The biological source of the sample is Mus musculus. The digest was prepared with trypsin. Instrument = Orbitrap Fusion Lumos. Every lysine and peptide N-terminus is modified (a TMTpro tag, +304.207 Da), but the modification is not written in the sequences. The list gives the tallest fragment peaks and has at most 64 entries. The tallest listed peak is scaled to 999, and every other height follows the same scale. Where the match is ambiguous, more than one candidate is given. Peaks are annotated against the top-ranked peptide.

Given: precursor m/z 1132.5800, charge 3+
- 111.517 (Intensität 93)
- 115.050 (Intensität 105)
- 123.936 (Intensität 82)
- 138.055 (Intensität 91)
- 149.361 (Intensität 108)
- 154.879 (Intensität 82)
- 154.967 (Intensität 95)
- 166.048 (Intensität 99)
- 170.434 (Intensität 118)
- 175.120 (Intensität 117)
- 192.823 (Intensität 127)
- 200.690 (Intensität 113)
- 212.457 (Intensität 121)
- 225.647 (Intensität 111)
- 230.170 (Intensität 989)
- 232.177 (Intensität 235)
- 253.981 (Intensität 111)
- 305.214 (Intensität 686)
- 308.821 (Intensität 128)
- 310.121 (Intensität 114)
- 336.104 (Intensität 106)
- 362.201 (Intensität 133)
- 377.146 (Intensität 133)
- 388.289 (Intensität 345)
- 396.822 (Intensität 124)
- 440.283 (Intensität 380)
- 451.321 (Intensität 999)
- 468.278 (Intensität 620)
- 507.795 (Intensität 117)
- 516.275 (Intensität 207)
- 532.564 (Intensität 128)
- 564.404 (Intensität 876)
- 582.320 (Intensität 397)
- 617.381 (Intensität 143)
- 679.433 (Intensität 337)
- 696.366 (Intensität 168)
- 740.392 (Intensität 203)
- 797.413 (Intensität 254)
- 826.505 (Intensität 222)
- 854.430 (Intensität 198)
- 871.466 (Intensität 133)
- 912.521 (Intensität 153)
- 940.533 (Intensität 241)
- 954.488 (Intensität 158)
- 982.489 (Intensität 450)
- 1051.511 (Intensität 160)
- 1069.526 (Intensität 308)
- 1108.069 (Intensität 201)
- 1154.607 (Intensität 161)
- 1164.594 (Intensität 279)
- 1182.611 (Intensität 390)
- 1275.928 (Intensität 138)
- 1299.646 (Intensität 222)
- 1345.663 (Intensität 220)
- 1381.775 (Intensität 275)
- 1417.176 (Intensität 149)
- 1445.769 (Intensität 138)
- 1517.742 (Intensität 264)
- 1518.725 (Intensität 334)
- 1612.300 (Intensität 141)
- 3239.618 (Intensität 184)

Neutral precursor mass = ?
3394.718 Da, obtained as 3 × (m/z − 1.00728).

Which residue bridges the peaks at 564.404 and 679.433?
The gap equals 115.029 and corresponds to aspartate (D), which has a residue mass of 115.027.

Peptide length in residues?
22 residues.

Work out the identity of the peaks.
451.321: y1, 564.404: y2, 679.433: y3, 826.505: y4, 940.533: y5, 1299.646: y8, 468.278: b1, 582.320: b2, 740.392: b4, 797.413: b5, 854.430: b6, 982.489: b7, 1069.526: b8, 1182.611: b9, 1345.663: b10, 1517.742: b12, 1051.511: b8-H2O, 1164.594: b9-H2O, 440.283: a1, 1154.607: a9, 115.050: int GG, 377.146: int NFD, 305.214: intact tag

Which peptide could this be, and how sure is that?
YNGTGGQSIYGDKFDDENFDLK (confident, 99%)